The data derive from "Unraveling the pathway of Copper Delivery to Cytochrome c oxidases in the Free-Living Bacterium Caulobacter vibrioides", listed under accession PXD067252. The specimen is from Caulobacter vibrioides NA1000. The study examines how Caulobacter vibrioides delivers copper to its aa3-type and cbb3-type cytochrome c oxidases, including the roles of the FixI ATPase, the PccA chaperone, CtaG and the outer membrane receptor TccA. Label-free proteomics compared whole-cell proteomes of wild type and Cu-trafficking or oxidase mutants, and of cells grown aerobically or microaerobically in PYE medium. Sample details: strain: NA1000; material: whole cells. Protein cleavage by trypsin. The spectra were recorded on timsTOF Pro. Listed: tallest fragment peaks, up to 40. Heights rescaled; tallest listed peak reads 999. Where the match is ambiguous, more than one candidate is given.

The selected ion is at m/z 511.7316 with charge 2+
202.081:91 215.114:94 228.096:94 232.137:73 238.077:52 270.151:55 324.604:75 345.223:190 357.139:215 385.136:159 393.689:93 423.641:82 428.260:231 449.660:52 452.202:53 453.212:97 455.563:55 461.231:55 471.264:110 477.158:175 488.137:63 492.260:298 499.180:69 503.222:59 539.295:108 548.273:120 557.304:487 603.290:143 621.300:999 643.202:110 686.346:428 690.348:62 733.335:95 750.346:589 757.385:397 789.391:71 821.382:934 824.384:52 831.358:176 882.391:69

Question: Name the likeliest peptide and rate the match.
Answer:
* SNAEEM[+15.9949]LGR, 99%

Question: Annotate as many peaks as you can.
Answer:
- y5, 621.300
- y7, 821.382
- y6, 750.346
- y5-CH4SO, 557.304
- y6-CH4SO, 686.346
- y7-CH4SO, 757.385
- y4, 492.260
- y4-CH4SO, 428.260
- y3, 345.223
- b4-NH3, 385.136
- y5-H2O, 603.290
- y2-NH3, 215.114
- b2, 202.081
- y2, 232.137
- p-NH3++, 503.222

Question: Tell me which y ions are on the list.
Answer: y2, y3, y4, y5, y6 and y7.

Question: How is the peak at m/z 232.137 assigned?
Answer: The ion y2 gives the peak at m/z 232.137; it corresponds to the last 2 residues (GR), charge 1+.

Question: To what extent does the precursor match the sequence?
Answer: Theoretical m/z 511.7322; mass error -1.2 ppm.